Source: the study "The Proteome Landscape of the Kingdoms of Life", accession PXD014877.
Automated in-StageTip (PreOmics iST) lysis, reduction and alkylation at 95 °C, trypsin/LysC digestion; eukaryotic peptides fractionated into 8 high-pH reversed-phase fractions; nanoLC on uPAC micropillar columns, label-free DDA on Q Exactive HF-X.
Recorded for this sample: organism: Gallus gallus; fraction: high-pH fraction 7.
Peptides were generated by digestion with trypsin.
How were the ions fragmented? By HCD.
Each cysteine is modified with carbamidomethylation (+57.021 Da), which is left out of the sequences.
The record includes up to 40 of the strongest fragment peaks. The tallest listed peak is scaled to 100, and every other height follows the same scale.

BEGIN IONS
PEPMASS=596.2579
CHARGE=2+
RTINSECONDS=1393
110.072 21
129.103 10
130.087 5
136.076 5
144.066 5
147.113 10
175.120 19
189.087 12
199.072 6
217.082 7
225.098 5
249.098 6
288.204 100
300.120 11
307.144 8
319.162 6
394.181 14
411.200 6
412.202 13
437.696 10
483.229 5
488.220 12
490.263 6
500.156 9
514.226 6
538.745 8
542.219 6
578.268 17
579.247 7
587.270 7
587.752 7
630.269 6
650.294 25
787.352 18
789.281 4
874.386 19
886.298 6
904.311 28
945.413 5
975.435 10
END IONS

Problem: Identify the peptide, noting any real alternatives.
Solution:
1. DTTSHCSDIR [99%]

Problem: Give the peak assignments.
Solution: {"immonium H": 110.072, "y1": 175.120, "a2": 189.087, "b2-H2O": 199.072, "b2": 217.082, "int. SH": 225.098, "y2": 288.204, "b3-H2O": 300.120, "y6(2+)": 394.181, "y7(2+)": 437.696, "y8(2+)": 488.220, "y4": 490.263, "int. HCSD": 500.156, "a5": 514.226, "y9(2+)": 538.745, "b5": 542.219, "y5": 650.294, "y6": 787.352, "b7": 789.281, "y7": 874.386, "b8-H2O": 886.298, "b8": 904.311, "y8": 975.435}